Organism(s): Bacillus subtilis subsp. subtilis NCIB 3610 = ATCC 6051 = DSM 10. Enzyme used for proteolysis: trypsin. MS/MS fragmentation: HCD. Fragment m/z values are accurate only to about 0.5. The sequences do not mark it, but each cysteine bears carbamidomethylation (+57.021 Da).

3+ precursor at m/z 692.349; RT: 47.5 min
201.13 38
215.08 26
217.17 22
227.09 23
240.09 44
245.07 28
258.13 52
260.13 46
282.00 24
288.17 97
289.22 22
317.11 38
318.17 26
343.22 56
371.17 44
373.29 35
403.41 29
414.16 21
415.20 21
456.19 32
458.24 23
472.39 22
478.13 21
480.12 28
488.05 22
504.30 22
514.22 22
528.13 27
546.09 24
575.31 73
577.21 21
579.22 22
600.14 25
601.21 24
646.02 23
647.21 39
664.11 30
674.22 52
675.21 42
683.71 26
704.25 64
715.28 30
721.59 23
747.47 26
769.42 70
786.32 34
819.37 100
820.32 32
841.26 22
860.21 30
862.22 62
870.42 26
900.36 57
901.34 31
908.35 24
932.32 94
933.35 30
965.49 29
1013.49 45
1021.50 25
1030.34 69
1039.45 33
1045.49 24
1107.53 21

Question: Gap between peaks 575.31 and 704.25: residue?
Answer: Between the peaks lies a gap of 128.94, matching glutamate (E), for which the residue mass is 129.04.

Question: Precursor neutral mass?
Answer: In daltons, 2074.025, from (m/z − 1.00728) × 3.

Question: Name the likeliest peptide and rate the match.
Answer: AVKGDEFDPALLDEATDLR
P(correct): 0.99
Could also be: none

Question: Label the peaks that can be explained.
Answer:
- 819.37: y(7)
- 288.17: y(2)
- 932.32: y(8)
- 575.31: y(5)
- 1030.34: b(10)
- 704.25: y(6)
- 862.22: b(8)
- 786.32: b(15)++
- 820.32: y(7) isotope
- 860.21: y(15)++
- 933.35: y(8) isotope
- 480.12: b(9)++
- 747.47: b(7)
- 600.14: b(6)
- 282.00: b(3)-NH3
- 1045.49: y(9)
- 504.30: y(4)

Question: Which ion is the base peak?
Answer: The ion at m/z 819.37 is y(7), corresponding to the last 7 residues (DEATDLR), charge 1+.

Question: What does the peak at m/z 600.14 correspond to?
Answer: It is b(6) at m/z 600.14: the first 6 residues (AVKGDE), charge 1+.